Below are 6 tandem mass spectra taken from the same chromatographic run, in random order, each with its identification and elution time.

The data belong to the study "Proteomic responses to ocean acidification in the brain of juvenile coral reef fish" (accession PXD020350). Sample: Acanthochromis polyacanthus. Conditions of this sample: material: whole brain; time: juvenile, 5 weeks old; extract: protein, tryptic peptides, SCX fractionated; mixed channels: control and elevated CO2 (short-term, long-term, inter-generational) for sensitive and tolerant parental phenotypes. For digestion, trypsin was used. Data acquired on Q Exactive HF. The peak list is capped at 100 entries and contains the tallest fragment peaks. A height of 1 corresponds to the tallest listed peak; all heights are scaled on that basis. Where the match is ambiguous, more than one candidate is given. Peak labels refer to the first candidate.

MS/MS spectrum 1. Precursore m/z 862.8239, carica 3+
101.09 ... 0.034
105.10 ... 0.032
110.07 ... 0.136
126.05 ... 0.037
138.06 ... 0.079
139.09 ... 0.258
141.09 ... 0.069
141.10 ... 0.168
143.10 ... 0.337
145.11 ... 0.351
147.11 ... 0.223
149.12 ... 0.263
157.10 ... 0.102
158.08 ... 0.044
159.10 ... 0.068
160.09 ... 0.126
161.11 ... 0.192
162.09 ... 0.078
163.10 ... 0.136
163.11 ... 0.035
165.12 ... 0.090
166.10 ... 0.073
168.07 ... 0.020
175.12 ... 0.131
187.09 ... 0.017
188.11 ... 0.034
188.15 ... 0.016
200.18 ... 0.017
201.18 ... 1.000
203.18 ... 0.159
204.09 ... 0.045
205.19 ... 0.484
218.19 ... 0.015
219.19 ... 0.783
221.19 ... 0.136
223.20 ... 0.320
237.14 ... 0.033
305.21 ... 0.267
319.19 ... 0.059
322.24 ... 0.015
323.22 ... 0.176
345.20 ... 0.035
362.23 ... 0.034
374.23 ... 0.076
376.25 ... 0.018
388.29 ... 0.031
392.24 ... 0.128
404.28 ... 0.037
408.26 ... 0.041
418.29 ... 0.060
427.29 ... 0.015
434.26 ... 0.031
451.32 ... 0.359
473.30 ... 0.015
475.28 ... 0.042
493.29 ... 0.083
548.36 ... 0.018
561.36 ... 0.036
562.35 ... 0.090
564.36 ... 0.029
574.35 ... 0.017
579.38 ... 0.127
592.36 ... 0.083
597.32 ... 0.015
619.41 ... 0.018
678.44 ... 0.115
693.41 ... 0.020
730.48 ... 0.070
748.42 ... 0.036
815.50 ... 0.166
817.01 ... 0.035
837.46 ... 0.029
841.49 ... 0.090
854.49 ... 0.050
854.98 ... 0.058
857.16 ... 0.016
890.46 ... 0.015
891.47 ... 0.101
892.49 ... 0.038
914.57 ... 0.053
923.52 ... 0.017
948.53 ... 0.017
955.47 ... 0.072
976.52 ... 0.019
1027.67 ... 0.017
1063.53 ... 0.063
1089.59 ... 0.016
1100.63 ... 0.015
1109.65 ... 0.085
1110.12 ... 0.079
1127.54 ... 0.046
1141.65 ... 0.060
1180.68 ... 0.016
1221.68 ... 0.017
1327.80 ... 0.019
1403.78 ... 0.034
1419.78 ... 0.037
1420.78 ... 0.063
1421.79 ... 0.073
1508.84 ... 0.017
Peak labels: imm. H = 110.07, tag ion = 305.21, b1 = 392.24, y4²⁺ = 408.26, y1 = 451.32, b2-H2O = 475.28, b2 = 493.29, y2-H2O = 561.36, y2-NH3 = 562.35, a3 = 564.36, b3-H2O = 574.35, y2 = 579.38, b3 = 592.36, y3 = 678.44, b4 = 693.41, y7²⁺ = 730.48, y4 = 815.50, precursor-CH4SO³⁺ = 841.49, precursor-NH3³⁺ = 857.16, b6-CH4SO = 891.47, y5 = 914.57, b6 = 955.47, y6 = 1027.67, y14-NH3²⁺ = 1089.59
Shortlist:
#1 (itraq8)-STVTM(ox)DGDK(itraq8)LVHVQK(itraq8) | 0.99
Eluted at 17.0 min

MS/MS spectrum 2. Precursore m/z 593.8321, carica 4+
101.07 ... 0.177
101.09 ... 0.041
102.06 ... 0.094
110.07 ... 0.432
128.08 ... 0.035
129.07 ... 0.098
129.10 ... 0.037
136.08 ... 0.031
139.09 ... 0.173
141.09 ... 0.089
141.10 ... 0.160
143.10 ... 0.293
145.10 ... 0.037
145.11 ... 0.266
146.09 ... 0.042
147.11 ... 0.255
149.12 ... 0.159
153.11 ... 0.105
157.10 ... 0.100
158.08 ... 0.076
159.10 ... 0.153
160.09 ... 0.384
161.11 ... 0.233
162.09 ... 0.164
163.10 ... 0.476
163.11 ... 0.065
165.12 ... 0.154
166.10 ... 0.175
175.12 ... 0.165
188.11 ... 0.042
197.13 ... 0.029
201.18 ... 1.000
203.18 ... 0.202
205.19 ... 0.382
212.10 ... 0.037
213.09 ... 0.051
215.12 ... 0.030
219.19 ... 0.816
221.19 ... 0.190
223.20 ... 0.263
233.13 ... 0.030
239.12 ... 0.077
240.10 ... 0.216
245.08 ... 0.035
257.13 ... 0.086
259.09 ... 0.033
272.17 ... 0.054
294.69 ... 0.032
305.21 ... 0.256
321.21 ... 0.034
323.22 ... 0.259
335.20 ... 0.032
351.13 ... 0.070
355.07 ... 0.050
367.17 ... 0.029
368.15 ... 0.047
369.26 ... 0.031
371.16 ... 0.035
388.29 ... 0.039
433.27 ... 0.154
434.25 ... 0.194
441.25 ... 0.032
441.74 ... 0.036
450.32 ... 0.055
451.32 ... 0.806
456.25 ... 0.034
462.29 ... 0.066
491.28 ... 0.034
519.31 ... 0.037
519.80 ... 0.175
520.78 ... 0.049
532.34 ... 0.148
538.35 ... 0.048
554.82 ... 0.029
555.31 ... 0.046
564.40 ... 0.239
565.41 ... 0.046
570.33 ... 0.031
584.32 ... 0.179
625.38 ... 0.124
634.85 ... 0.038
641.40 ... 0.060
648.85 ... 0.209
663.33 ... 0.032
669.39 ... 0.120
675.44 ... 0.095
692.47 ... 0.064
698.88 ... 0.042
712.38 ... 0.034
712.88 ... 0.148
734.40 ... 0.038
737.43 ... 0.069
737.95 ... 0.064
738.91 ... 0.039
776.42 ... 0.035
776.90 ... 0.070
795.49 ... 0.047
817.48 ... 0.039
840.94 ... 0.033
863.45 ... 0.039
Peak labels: imm. Q = 101.07, imm. E = 102.06, tag ion = 305.21, b1 = 434.25, y1 = 451.32, b3²⁺ = 462.29, b2 = 491.28, b4²⁺ = 519.80, y2 = 564.40, b5²⁺ = 584.32, b6²⁺ = 648.85, y3-NH3 = 675.44, y3 = 692.47, b7²⁺ = 712.88, b8²⁺ = 776.90, b9²⁺ = 840.94
Shortlist:
#1 (itraq8)-EGK(itraq8)DEEQQQQIK(itraq8) | 0.99
Eluted at 11.0 min

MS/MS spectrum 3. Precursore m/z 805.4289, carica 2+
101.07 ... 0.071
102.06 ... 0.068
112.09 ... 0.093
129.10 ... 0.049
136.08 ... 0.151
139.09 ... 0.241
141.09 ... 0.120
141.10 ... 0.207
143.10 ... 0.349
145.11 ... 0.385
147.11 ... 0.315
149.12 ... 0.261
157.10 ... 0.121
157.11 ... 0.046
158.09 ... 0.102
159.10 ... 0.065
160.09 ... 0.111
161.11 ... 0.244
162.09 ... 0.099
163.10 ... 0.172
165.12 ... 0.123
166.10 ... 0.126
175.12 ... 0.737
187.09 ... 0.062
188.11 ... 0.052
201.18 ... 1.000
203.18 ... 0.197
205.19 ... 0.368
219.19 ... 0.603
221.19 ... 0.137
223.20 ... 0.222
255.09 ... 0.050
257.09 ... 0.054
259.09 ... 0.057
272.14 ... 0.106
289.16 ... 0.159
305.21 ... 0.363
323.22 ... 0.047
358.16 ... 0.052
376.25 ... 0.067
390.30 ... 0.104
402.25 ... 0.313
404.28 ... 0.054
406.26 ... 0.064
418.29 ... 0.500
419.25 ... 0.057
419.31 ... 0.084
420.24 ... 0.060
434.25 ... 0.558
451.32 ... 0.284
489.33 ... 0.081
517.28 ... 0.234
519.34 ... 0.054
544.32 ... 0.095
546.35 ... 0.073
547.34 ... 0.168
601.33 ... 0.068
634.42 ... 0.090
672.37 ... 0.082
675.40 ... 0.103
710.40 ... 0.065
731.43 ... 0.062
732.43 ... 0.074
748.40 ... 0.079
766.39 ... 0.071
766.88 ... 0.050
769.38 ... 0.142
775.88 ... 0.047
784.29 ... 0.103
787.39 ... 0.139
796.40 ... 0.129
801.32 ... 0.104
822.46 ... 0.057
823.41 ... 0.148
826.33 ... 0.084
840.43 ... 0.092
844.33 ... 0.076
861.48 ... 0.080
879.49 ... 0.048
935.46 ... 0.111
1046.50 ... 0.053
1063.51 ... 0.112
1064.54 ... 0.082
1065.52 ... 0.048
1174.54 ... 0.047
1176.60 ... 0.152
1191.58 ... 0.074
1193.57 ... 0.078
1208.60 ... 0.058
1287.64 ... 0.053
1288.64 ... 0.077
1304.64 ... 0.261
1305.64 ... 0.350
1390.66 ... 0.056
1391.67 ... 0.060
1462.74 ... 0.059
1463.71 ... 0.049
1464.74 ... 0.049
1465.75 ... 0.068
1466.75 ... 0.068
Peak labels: imm. Q = 101.07, imm. E = 102.06, imm. R-NH3 = 112.09, y1-H2O = 157.11, y1-NH3 = 158.09, y1 = 175.12, y2-NH3 = 272.14, y2 = 289.16, tag ion = 305.21, y3 = 402.25, a1 = 406.26, b1 = 434.25, y4 = 517.28, a2 = 519.34, b2 = 547.34, b3 = 675.40, b4 = 822.46, b5-H2O = 861.48, b5 = 879.49, y8 = 935.46, y9-NH3 = 1046.50, y9 = 1063.51, y10 = 1176.60, b8-NH3 = 1191.58, b8 = 1208.60
Shortlist:
#1 (itraq8)-ELQFGVDDINR | 0.99
Eluted at 26.7 min

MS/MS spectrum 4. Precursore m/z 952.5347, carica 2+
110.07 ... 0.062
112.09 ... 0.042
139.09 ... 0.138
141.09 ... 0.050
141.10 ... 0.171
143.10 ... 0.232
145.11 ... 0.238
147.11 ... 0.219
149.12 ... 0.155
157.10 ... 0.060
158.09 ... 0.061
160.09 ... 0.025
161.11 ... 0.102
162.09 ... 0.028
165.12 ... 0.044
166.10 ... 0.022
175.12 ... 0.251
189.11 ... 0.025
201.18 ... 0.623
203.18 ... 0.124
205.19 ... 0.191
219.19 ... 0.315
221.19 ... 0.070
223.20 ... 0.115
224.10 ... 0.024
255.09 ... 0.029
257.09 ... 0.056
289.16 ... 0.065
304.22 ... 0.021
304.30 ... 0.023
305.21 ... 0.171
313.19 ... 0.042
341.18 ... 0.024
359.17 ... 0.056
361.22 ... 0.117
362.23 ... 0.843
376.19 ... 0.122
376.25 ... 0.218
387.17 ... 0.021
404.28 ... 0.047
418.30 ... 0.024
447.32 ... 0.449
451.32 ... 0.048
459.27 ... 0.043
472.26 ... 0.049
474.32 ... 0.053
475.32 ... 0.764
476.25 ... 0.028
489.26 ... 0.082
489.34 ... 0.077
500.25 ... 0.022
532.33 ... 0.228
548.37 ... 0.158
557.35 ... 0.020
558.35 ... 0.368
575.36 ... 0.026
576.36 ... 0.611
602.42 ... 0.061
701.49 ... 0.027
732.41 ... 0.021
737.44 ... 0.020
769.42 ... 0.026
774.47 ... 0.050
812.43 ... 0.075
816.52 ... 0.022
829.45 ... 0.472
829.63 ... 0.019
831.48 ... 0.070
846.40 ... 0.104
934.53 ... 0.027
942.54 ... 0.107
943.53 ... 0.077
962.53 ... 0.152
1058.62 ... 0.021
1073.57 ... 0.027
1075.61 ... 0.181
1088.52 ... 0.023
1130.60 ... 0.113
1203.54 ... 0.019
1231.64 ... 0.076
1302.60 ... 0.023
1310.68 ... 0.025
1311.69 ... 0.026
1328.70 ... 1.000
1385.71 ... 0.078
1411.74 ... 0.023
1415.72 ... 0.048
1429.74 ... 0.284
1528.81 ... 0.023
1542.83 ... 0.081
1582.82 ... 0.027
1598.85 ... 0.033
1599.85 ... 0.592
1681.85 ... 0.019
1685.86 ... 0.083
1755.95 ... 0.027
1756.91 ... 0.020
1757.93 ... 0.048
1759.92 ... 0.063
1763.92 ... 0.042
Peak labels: imm. R-NH3 = 112.09, int. GV = 157.10, y1-NH3 = 158.09, y1 = 175.12, y3 = 289.16, tag ion = 305.21, y4-NH3 = 359.17, b1 = 362.23, y4 = 376.19, int. PTGM = 387.17, a2 = 447.32, y5-NH3 = 472.26, b2 = 475.32, int. PTGML = 500.25, a3 = 548.37, b3-H2O = 558.35, b3 = 576.36, y8 = 732.41, b5 = 774.47, y9-NH3 = 812.43, y9 = 829.45, b6 = 831.48, a7 = 934.53, y10 = 942.54, precursor-H2O²⁺ = 943.53, b7 = 962.53, y11 = 1073.57, b8 = 1075.61, y12 = 1130.60, y13 = 1231.64, y14-H2O = 1310.68, y14-NH3 = 1311.69, y14 = 1328.70, y15-H2O = 1411.74, y15 = 1429.74, y16 = 1542.83
Shortlist:
#1 (itraq8)-GLTPTGMLPSGVLSGGR | 0.99
Eluted at 31.6 min

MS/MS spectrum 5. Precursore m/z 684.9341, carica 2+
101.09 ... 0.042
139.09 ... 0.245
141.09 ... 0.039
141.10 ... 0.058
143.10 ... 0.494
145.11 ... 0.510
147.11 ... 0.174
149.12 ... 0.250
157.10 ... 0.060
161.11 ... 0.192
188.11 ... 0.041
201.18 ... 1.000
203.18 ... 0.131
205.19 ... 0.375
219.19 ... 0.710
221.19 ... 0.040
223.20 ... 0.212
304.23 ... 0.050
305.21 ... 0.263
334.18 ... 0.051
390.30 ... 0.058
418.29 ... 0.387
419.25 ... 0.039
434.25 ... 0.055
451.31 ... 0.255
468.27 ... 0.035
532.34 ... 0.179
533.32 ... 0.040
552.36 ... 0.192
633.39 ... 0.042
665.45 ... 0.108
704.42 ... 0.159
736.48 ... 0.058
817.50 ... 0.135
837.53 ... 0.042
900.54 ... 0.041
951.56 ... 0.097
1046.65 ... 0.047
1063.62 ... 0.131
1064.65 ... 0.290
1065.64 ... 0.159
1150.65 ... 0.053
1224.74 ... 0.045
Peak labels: tag ion = 305.21, a1 = 390.30, b1 = 418.29, y1 = 451.31, b2 = 532.34, y2 = 552.36, b3 = 633.39, y3 = 665.45, b4 = 704.42, y4 = 736.48, b5 = 817.50, y5 = 837.53, b6-H2O = 900.54, y6 = 951.56
Shortlist:
#1 (itraq8)-INTAITK(itraq8) | 0.95
Eluted at 18.2 min

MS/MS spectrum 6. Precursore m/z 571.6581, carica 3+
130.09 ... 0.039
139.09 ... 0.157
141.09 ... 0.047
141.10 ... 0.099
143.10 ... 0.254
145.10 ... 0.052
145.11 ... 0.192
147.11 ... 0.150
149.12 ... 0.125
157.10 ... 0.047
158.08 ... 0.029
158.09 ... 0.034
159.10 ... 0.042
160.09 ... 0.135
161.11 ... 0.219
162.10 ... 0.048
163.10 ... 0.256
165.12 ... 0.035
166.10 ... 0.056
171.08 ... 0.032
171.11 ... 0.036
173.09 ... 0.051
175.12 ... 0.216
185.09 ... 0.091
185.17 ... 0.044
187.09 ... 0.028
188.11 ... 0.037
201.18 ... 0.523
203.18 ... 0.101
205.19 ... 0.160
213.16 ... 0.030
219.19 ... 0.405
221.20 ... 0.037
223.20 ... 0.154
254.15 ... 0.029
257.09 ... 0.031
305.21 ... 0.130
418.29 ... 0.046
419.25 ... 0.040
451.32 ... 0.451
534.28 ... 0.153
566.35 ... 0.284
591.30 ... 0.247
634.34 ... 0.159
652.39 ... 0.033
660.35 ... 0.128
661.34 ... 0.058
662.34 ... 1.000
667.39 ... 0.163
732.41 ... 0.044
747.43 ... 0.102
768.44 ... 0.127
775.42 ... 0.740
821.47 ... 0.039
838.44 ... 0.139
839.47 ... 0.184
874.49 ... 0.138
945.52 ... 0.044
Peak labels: int. VA = 171.11, int. AT = 173.09, int. LV-CO = 185.17, int. LV = 213.16, tag ion = 305.21, b1 = 419.25, y1 = 451.32, b2 = 534.28, y2 = 566.35, b3 = 591.30, a4 = 634.34, b4 = 662.34, y3 = 667.39, a5 = 747.43, y4 = 768.44, b5 = 775.42, y5-H2O = 821.47, y5 = 839.47, b6 = 874.49, b7 = 945.52
Shortlist:
#1 (itraq8)-NDGALVATTDK(itraq8) | 0.99
Eluted at 16.6 min